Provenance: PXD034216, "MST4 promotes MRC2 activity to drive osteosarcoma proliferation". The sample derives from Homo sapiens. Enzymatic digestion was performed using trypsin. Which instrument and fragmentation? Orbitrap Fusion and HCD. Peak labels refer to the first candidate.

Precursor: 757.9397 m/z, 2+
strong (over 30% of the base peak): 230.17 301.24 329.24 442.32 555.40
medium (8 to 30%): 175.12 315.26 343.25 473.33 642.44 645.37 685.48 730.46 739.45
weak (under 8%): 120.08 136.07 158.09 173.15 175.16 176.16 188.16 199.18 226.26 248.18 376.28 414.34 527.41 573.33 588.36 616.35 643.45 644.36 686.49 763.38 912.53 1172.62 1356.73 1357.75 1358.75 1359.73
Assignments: 175.12 is y1, 1172.62 is y11, 343.25 is b1, 912.53 is b7, 158.09 is y1-NH3, 315.26 is a1, 230.17 is cleaved tag
Best hit: [+229.1629]-LLQAGAELSVER
Estimated confidence: good
Modified residues: a TMT 6/10/11-plex tag on the N-terminus
Share of listed intensity explained: 24%
Measured neutral mass: 1513.865 Da
Order not shown by the fragments: L2-E7, L8-E11